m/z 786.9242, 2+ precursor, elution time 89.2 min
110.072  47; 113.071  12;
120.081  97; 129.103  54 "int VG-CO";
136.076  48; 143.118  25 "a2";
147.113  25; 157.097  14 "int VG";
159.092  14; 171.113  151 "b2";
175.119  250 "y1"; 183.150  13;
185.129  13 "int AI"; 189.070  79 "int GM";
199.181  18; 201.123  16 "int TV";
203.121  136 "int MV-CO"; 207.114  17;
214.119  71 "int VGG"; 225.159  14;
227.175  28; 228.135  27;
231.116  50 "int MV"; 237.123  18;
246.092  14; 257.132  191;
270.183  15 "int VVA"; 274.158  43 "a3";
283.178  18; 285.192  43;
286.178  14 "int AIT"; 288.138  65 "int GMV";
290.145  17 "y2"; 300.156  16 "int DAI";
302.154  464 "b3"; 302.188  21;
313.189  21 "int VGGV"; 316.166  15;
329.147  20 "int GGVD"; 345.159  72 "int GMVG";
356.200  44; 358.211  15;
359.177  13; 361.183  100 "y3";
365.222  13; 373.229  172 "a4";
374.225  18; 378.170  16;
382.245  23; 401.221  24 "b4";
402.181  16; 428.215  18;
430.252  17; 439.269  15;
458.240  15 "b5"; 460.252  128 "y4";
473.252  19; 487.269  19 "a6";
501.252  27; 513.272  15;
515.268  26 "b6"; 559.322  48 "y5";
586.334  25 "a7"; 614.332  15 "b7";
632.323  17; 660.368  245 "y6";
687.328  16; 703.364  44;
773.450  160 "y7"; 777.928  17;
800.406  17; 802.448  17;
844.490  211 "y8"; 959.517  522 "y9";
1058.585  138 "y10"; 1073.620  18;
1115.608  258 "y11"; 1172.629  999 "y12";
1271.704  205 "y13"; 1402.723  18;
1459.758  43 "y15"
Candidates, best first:
1. IGMVGGVDAITVVADR	very high, 99%
PTMs: none; Theoretical neutral mass: 1571.8341 Da; Mass error: -0.2 ppm; Bond coverage: 15 of 15; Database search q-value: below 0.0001; From protein: hydroxymethylpyrimidine kinase (Pden_0042, A1AY15); Position in protein: 91-106; Species: Paracoccus denitrificans; Observed mass: 1571.834 Da

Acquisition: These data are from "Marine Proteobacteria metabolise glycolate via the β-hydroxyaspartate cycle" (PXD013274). The material is from Paracoccus denitrificans PD1222. Conditions of this sample: strain: PD1222; material: cells; time: mid-exponential phase; extract: SDS lysate, tryptic peptides (SP3). Proteolysis: trypsin. Instrument = Q Exactive.